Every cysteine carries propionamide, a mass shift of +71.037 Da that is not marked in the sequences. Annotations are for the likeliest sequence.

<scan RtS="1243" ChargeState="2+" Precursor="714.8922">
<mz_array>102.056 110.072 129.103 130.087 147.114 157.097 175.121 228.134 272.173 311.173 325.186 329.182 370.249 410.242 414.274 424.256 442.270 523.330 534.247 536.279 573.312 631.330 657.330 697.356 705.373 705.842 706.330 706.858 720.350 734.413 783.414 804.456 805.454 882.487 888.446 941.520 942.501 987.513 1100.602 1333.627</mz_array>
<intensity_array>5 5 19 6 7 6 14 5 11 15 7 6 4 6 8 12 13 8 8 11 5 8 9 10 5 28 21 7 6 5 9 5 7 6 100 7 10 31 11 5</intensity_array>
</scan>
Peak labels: 147.114 = y1, 534.247 = y5, 720.350 = y7, 888.446 = y9, 987.513 = y10, 1100.602 = y11, 157.097 = b2, 228.134 = b3, 329.182 = b4, 442.270 = b5, 130.087 = y1-NH3, 311.173 = b4-H2O, 424.256 = b5-H2O, 523.330 = b6-H2O, 129.103 = a2, 414.274 = a5, 102.056 = Imm-E
Interpretation: VGATIVPASVGNSEK
Reliability: 0.99
PTMs: none
Monoisotopic mass: 1427.7620 Da
Precursor mass error: +5.5 ppm
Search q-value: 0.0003
Residues the ladder does not order: V1-G2, P7-A8, S9-V10, G11-E14

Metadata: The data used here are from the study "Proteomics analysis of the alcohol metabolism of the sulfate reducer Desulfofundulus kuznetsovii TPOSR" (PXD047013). Sampled organism(s): Desulfofundulus sp. TPOSR. Sample details: strain: TPOSR (DSM 110707); genome: GCF_011393055.1; material: cells; treatment: lactate (20 mM) as electron donor; time: mid-exponential phase. The enzyme used for digestion was trypsin. Fragmentation was carried out by HCD, with Orbitrap Exploris 480 as the instrument.